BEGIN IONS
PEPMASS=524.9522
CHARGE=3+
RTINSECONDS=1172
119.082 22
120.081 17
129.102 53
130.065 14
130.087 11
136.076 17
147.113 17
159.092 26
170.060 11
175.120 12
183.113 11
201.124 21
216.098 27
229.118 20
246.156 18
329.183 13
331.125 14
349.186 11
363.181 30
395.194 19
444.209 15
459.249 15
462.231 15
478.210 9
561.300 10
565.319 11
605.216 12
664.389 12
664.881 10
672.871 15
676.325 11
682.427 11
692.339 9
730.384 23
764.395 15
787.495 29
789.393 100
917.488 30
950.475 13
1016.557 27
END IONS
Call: IDSQIVKPTIDGMR
Reliability: 99%
Formula: C67H117N19O22S | Monoisotopic mass: 1571.8341 Da | Bonds covered: 10 of 13 | Protein match: Bifunctional purine biosynthetic protein ADE5,7 (ADE57, P07244) | Precursor neutral mass: 1571.835 Da | Termini: one end was not made by the enzyme | Residues the ladder does not order: S3-Q4, T9-I10, G12-M13
Peak annotations: 175.12 is y1, 201.12 is a2, 216.10 is int SQ, 229.12 is b2, 329.18 is int SQI, 331.13 is int DSQ, 363.18 is y3, 395.19 is y7(2+), 444.21 is b4, 459.25 is y8(2+), 478.21 is y4, 565.32 is y10(2+), 672.87 is y12(2+), 692.34 is y6, 730.38 is y13(2+), 789.39 is y7, 917.49 is y8, 1016.56 is y9

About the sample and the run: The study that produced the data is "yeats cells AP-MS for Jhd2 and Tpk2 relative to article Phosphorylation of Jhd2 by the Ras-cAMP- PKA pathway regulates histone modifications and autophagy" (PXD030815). The sample is from Saccharomyces cerevisiae. Recorded for this sample: material: affinity-purified protein complexes from cell lysate; medium: YPD rich medium; time: grown to OD600 1.0; extract: anti-FLAG or IgG bead affinity purification, on-bead trypsin digest. Enzymatic digestion was performed using trypsin. Spectra from Q Exactive HF, fragmentation method HCD.